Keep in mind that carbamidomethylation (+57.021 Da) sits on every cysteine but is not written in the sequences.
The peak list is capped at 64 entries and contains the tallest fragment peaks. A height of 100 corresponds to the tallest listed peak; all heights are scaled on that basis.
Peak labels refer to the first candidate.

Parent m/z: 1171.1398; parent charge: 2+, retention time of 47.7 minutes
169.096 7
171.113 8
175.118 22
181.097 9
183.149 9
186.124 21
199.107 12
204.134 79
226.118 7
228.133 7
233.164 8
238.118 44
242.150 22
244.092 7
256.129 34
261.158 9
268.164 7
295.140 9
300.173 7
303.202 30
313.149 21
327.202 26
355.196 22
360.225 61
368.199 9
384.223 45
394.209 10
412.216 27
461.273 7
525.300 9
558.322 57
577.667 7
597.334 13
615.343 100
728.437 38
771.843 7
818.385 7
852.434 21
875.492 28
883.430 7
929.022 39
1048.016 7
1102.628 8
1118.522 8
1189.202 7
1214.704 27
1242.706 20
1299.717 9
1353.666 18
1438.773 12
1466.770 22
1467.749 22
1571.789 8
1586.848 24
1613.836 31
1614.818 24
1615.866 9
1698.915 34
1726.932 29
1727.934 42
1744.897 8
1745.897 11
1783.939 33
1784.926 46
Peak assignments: {"615.34": "y7", "204.13": "y2", "360.23": "y4", "558.32": "y6", "238.12": "internal-GPT-H2O", "1727.93": "b16 isotope", "929.02": "y18^2", "728.44": "y8", "256.13": "internal-GPT", "1783.94": "b17", "1613.84": "b15", "303.20": "y3", "1726.93": "b16", "875.49": "y9", "412.22": "internal-PTGVG", "1466.77": "b14", "242.15": "b3", "355.20": "internal-PIGS", "852.43": "b8", "186.12": "y2-H2O", "313.15": "internal-GPTG", "1353.67": "b13", "597.33": "y7-H2O", "199.11": "internal-PT", "1438.77": "a14", "181.10": "internal-PT-H2O", "261.16": "internal-FI", "171.11": "internal-GL", "233.16": "internal-FI-CO", "461.27": "y5", "244.09": "internal-QD", "268.16": "internal-PIG"}
Peptide: AGLQDPNRPIGSFIFLGPTGVGK
Chance of being right: 99%
Competing matches: none
PTMs: none; Elemental formula: C107H169N29O30; Matched intensity: 66%; Neutral mass: 2340.265 Da; Residues the ladder does not order: A1-L3, Q4-D5, P6-R8, P9-F13, G22-K23

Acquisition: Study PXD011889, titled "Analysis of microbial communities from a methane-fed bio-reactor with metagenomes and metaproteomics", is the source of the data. Microbial communities from a methane-fed bioreactor using selenate as the electron acceptor were studied to link community members to methane oxidation and selenate reduction. Metagenomes from biological replicates served as the protein database for metaproteomic detection of expressed proteins. Sample conditions: organism: bioreactor microbial community (Methylocystis, Pseudoxanthomonas, Meiothermus); treatment: methane with selenate as electron acceptor. Protease for the digest: trypsin. Tandem mass spectra were obtained on Q Exactive Plus by means of HCD fragmentation.